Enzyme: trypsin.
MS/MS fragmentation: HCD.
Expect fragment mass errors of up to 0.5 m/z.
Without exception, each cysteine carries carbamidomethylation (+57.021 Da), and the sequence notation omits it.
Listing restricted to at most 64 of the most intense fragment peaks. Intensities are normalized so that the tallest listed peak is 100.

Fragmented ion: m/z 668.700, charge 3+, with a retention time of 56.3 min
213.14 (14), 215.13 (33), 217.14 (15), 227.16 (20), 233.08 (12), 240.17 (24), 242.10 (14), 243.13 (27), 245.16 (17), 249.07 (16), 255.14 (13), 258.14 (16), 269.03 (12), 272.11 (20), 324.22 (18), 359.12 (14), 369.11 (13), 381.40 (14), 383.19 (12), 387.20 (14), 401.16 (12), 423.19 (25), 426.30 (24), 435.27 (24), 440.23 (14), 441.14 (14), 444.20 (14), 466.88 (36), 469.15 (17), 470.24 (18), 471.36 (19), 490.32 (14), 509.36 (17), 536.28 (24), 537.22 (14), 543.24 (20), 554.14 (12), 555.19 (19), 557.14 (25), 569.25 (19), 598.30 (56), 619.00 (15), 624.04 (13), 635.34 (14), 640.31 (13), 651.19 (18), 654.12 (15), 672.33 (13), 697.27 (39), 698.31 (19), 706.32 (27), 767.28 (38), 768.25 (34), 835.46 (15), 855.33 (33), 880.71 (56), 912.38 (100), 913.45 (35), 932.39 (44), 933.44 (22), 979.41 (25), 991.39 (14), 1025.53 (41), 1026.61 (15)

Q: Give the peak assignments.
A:
| m/z | ion |
|---|---|
| 272.11 | y2 +PR |
| 435.27 | y3 +Y |
| 598.30 | y4 +Y |
| 697.27 | y5 +V |
| 855.33 | y7 +SA |
| 912.38 | y8 +G |
| 1025.53 | y9 +I |
| 243.13 | b2 +IE |
| 557.14 | b6 |
| 767.28 | b8 +PI |
| 979.41 | b10 +LV |
| 490.32 | b10++ |
| 619.00 | b13++ +IGS |
| 215.13 | a2 |
| 654.12 | b7 or b14++ |
| 698.31 | y5 iso1 |
| 913.45 | y8 iso1 |
| 1026.61 | y9 iso1 |

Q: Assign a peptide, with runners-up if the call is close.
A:
  IEGEGAPILVIGSAVYYPR 99%

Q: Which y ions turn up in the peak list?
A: y2, y3, y4, y5, y7, y8 and y9.

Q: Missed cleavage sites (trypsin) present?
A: Zero missed sites.

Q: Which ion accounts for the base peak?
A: mz=912.38; ion=y8; description=the last 8 residues (GSAVYYPR), charge 1+

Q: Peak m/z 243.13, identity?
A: The ion b2 gives the peak at m/z 243.13; it corresponds to the first 2 residues (IE), charge 1+.